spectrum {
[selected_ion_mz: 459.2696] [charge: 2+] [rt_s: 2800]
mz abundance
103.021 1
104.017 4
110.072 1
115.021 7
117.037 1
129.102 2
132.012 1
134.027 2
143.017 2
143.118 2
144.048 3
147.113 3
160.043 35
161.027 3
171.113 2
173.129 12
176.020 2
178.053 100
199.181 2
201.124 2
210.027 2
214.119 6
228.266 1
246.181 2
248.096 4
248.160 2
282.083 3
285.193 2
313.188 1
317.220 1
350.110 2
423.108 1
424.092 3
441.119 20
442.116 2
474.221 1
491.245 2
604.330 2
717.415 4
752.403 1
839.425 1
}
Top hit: SILIQDTK
Match confidence: fairly confident
Also possible: -
PTMs: none
Formula: C40H72N10O14
Calculated monoisotopic mass: 916.5229 Da
Precursor error: +1.9 ppm
Peaks accounted for: 129.102: y1-H2O; 147.113: y1; 173.129: a2; 201.124: b2; 248.160: y2; 474.221: y4-NH3; 491.245: y4; 604.330: y5; 717.415: y6

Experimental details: The sample derives from Temnothorax nylanderi. Enzyme: trypsin. Acquisition details: instrument Q Exactive HF, fragmentation HCD.